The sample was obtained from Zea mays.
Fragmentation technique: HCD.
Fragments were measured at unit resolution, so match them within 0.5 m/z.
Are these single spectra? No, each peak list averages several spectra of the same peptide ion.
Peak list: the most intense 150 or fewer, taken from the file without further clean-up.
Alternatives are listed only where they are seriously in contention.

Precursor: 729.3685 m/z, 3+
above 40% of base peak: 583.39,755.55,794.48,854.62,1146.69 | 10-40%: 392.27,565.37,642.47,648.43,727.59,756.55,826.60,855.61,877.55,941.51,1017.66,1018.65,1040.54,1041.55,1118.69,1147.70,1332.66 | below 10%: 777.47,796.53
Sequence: RDVVATIVYEVM[+15.9949]PNPSDHK - probable
Elemental formula: C95H152N26O31S | Theoretical neutral mass: 2185.0838 Da | Explained intensity: 87%
Assignments:
  583.39 y5
  794.48 y7
  941.51 y8
  1040.54 y9
  1332.66 y11
  642.47 b6
  755.55 b7
  854.62 b8
  1017.66 b9
  1146.69 b10
  777.47 y7-NH3
  826.60 a8
  1118.69 a10
  756.55 b7 13C
  855.61 b8 13C
  1018.65 b9 13C
  1041.55 y9 13C
  1147.70 b10 13C